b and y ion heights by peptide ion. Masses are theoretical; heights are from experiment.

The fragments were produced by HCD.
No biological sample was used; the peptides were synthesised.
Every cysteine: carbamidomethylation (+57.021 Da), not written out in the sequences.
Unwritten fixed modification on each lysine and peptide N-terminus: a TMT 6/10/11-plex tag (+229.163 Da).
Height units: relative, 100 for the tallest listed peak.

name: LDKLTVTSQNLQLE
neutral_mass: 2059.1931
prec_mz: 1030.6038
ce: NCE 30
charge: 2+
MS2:
m/z 148.060 intensiteit 9 <y1>
m/z 261.145 intensiteit 5 <y2>
m/z 343.254 intensiteit 5 <b1>
m/z 389.203 intensiteit 8 <y3>
m/z 458.281 intensiteit 23 <b2>
m/z 502.287 intensiteit 1 <y4>
m/z 615.397 intensiteit 11 <b7²⁺>
m/z 658.913 intensiteit 6 <b8²⁺>
m/z 722.942 intensiteit 26 <b9²⁺>
m/z 779.964 intensiteit 100 <b10²⁺>
m/z 815.539 intensiteit 5 <b3>
m/z 836.506 intensiteit 88 <b11²⁺>
m/z 900.535 intensiteit 100 <b12²⁺>
m/z 928.623 intensiteit 7 <b4>
m/z 932.468 intensiteit 1 <y8>
m/z 957.077 intensiteit 23 <b13²⁺>
m/z 1029.671 intensiteit 6 <b5>
m/z 1128.739 intensiteit 10 <b6>
m/z 1229.787 intensiteit 5 <b7>
m/z 1316.819 intensiteit 3 <b8>
m/z 1444.878 intensiteit 2 <b9>
m/z 1558.921 intensiteit 3 <b10>
m/z 1672.005 intensiteit 1 <b11>

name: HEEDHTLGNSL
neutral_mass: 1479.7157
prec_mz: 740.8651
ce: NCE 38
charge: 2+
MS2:
m/z 110.071 intensiteit 21 <H immonium>
m/z 219.134 intensiteit 4 <y2>
m/z 367.229 intensiteit 10 <b1>
m/z 439.204 intensiteit 40 <b5²⁺>
m/z 489.728 intensiteit 36 <b6²⁺>
m/z 496.272 intensiteit 9 <b2>
m/z 546.270 intensiteit 6 <b7²⁺>
m/z 574.780 intensiteit 11 <b8²⁺>
m/z 625.314 intensiteit 11 <b3>
m/z 631.802 intensiteit 6 <b9²⁺>
m/z 675.318 intensiteit 2 <b10²⁺>
m/z 740.341 intensiteit 48 <b4>
m/z 741.389 intensiteit 100 <y7>
m/z 877.400 intensiteit 11 <b5>
m/z 978.448 intensiteit 3 <b6>

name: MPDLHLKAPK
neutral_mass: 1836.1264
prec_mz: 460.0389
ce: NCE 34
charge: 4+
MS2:
m/z 237.168 intensiteit 2 <y2²⁺>
m/z 361.211 intensiteit 13 <b1>
m/z 376.276 intensiteit 11 <y1>
m/z 384.594 intensiteit 29 <y6³⁺>
m/z 412.220 intensiteit 24 <b5²⁺>
m/z 422.288 intensiteit 29 <y7³⁺>
m/z 431.930 intensiteit 20 <b7³⁺>
m/z 451.315 intensiteit 73 <y4²⁺>
m/z 455.609 intensiteit 12 <b8³⁺>
m/z 468.762 intensiteit 4 <b6²⁺>
m/z 473.328 intensiteit 49 <y2>
m/z 492.982 intensiteit 5 <y9³⁺>
m/z 507.857 intensiteit 100 <y5²⁺>
m/z 544.366 intensiteit 15 <y3>
m/z 573.290 intensiteit 84 <b3>
m/z 576.387 intensiteit 15 <y6²⁺>
m/z 647.391 intensiteit 1 <b7²⁺>
m/z 682.910 intensiteit 1 <b8²⁺>
m/z 686.374 intensiteit 37 <b4>
m/z 738.969 intensiteit 1 <y9²⁺>
m/z 823.433 intensiteit 1 <b5>

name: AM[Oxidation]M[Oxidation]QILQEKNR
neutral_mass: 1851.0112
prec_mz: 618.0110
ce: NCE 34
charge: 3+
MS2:
m/z 175.119 intensiteit 92 <y1>
m/z 289.162 intensiteit 18 <y2>
m/z 301.207 intensiteit 52 <b1>
m/z 323.714 intensiteit 100 <y3²⁺>
m/z 388.235 intensiteit 20 <y4²⁺>
m/z 448.243 intensiteit 24 <b2>
m/z 452.264 intensiteit 20 <y5²⁺>
m/z 508.806 intensiteit 40 <y6²⁺>
m/z 565.348 intensiteit 26 <y7²⁺>
m/z 629.377 intensiteit 66 <y8²⁺>
m/z 646.420 intensiteit 16 <y3>
m/z 702.895 intensiteit 16 <y9²⁺>
m/z 723.337 intensiteit 26 <b4>
m/z 775.462 intensiteit 46 <y4>
m/z 836.421 intensiteit 14 <b5>
m/z 839.457 intensiteit 12 <b10²⁺>
m/z 903.521 intensiteit 20 <y5>
m/z 1016.605 intensiteit 18 <y6>

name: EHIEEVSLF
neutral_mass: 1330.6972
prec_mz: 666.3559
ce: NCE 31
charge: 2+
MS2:
m/z 166.086 intensiteit 4 <y1>
m/z 279.170 intensiteit 6 <y2>
m/z 359.213 intensiteit 2 <b1>
m/z 369.703 intensiteit 29 <b4²⁺>
m/z 434.224 intensiteit 100 <b5²⁺>
m/z 483.758 intensiteit 22 <b6²⁺>
m/z 496.272 intensiteit 21 <b2>
m/z 527.274 intensiteit 23 <b7²⁺>
m/z 583.816 intensiteit 2 <b8²⁺>
m/z 609.356 intensiteit 14 <b3>
m/z 738.398 intensiteit 13 <b4>
m/z 867.441 intensiteit 17 <b5>
m/z 966.509 intensiteit 8 <b6>
m/z 1053.541 intensiteit 6 <b7>

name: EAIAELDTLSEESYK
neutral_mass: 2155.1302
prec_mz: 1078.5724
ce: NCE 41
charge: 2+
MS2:
m/z 359.213 intensiteit 75 <b1>
m/z 376.276 intensiteit 49 <y1>
m/z 430.250 intensiteit 100 <b2>
m/z 539.339 intensiteit 20 <y2>
m/z 543.334 intensiteit 60 <b3>
m/z 614.371 intensiteit 42 <b4>
m/z 626.371 intensiteit 25 <y3>
m/z 743.414 intensiteit 46 <b5>
m/z 755.414 intensiteit 15 <y4>
m/z 856.498 intensiteit 10 <b6>
m/z 884.456 intensiteit 7 <y5>
m/z 971.525 intensiteit 31 <b7>
m/z 1072.572 intensiteit 7 <b8>
m/z 1084.572 intensiteit 3 <y7>
m/z 1185.620 intensiteit 8 <y8>

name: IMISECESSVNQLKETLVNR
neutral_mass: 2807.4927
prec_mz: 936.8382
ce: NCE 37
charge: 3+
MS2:
m/z 175.119 intensiteit 62 <y1>
m/z 289.162 intensiteit 16 <y2>
m/z 343.254 intensiteit 100 <b1>
m/z 388.230 intensiteit 15 <y3>
m/z 474.295 intensiteit 91 <b2>
m/z 501.314 intensiteit 13 <y4>
m/z 544.835 intensiteit 13 <y7²⁺>
m/z 587.379 intensiteit 57 <b3>
m/z 601.377 intensiteit 10 <y8²⁺>
m/z 602.362 intensiteit 41 <y5>
m/z 665.406 intensiteit 14 <y9²⁺>
m/z 674.411 intensiteit 44 <b4>
m/z 731.405 intensiteit 18 <y6>
m/z 803.453 intensiteit 39 <b5>
m/z 815.478 intensiteit 11 <y12²⁺>
m/z 858.994 intensiteit 15 <y13²⁺>
m/z 923.515 intensiteit 5 <y14²⁺>
m/z 963.484 intensiteit 9 <b6>
m/z 1003.531 intensiteit 13 <y15²⁺>
m/z 1039.555 intensiteit 9 <b14²⁺>
m/z 1068.052 intensiteit 8 <y16²⁺>
m/z 1088.662 intensiteit 13 <y7>
m/z 1092.527 intensiteit 13 <b7>
m/z 1111.568 intensiteit 23 <y17²⁺>
m/z 1168.110 intensiteit 10 <y18²⁺>
m/z 1179.559 intensiteit 9 <b8>
m/z 1201.747 intensiteit 10 <y8>
m/z 1233.630 intensiteit 18 <y19²⁺>
m/z 1317.698 intensiteit 11 <b19²⁺>
m/z 1329.805 intensiteit 6 <y9>
m/z 1443.848 intensiteit 16 <y10>
m/z 1716.981 intensiteit 6 <y13>

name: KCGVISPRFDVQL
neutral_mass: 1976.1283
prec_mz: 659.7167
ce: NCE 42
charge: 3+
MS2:
m/z 132.102 intensiteit 20 <y1>
m/z 260.160 intensiteit 6 <y2>
m/z 294.218 intensiteit 20 <b1²⁺>
m/z 374.233 intensiteit 22 <b2²⁺>
m/z 402.744 intensiteit 60 <b3²⁺>
m/z 452.278 intensiteit 90 <b4²⁺>
m/z 508.820 intensiteit 81 <b5²⁺>
m/z 552.336 intensiteit 100 <b6²⁺>
m/z 587.428 intensiteit 11 <b1>
m/z 600.862 intensiteit 9 <b7²⁺>
m/z 777.425 intensiteit 3 <y6>
m/z 804.480 intensiteit 7 <b3>
m/z 809.961 intensiteit 28 <b10²⁺>
m/z 859.495 intensiteit 10 <b11²⁺>
m/z 874.478 intensiteit 14 <y7>
m/z 903.549 intensiteit 15 <b4>
m/z 961.510 intensiteit 23 <y8>
m/z 1016.633 intensiteit 12 <b5>
m/z 1074.594 intensiteit 16 <y9>
m/z 1103.665 intensiteit 7 <b6>
m/z 1173.663 intensiteit 2 <y10>
m/z 1230.684 intensiteit 10 <y11>
m/z 1390.715 intensiteit 11 <y12>

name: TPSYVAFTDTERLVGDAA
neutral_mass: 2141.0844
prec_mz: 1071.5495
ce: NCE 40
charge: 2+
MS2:
m/z 161.092 intensiteit 2 <y2>
m/z 331.218 intensiteit 100 <b1>
m/z 432.209 intensiteit 2 <y5>
m/z 515.303 intensiteit 18 <b3>
m/z 678.366 intensiteit 33 <b4>
m/z 701.394 intensiteit 17 <y7>
m/z 777.434 intensiteit 23 <b5>
m/z 799.407 intensiteit 3 <b12²⁺>
m/z 830.437 intensiteit 4 <y8>
m/z 848.472 intensiteit 25 <b6>
m/z 931.484 intensiteit 43 <y9>
m/z 991.507 intensiteit 4 <b16²⁺>
m/z 995.540 intensiteit 7 <b7>
m/z 1046.511 intensiteit 6 <y10>
m/z 1147.559 intensiteit 6 <y11>
m/z 1211.615 intensiteit 7 <b9>
m/z 1294.627 intensiteit 7 <y12>
m/z 1365.664 intensiteit 10 <y13>
m/z 1464.733 intensiteit 6 <y14>
m/z 1627.796 intensiteit 2 <y15>
m/z 1811.881 intensiteit 7 <y17>